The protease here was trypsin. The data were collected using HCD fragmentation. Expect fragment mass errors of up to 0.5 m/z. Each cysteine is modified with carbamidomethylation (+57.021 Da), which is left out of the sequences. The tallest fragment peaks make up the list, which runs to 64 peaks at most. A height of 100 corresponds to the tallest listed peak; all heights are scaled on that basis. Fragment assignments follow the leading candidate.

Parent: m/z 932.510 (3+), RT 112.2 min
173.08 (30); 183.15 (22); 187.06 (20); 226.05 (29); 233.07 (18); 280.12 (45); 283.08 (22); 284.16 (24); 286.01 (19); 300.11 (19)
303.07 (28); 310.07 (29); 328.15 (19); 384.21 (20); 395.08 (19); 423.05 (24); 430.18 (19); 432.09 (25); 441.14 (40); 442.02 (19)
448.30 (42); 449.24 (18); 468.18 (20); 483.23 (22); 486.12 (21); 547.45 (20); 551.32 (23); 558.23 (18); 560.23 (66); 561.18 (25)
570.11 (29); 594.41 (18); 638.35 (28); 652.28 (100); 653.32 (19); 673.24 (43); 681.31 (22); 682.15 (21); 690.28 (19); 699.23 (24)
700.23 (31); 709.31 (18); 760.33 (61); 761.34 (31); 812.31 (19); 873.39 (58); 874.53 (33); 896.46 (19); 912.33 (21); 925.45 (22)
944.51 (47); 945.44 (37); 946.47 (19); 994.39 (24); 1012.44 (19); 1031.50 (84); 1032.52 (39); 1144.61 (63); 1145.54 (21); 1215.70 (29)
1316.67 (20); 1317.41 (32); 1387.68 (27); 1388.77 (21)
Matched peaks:
y10 1031.50
y5 560.23
y11 1144.61
y7 760.33
y8 873.39
y9 944.51
y6 673.24
y10 M+1 1032.52
y8 M+1 874.53
y7 M+1 761.34
y12 1215.70
y2 303.07
y14 1387.68
y3 432.09
y5 M+1 561.18
b7 699.23
b10-H2O 994.39
b7-H2O 681.31
b9 925.45
y11 M+1 1145.54
b5 486.12
y14 M+1 1388.77
b5-H2O 468.18
y13 1316.67
a3 or y2-NH3 286.01
b8 812.31
b10 1012.44
Candidates, best first:
* ESPTANVLLSPLSVATALSALSLGAEQR	99%
PTMs: none | Theoretical neutral mass: 2794.5076 Da | Intensity explained: 48% | Bond coverage: 17 of 27 | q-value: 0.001 | Measured neutral mass: 2794.508 Da | Peptide ends: one end was not made by the enzyme | Order taken from the database: E1-A5, N6-V7, P11-V14, G24-A25, Q27-R28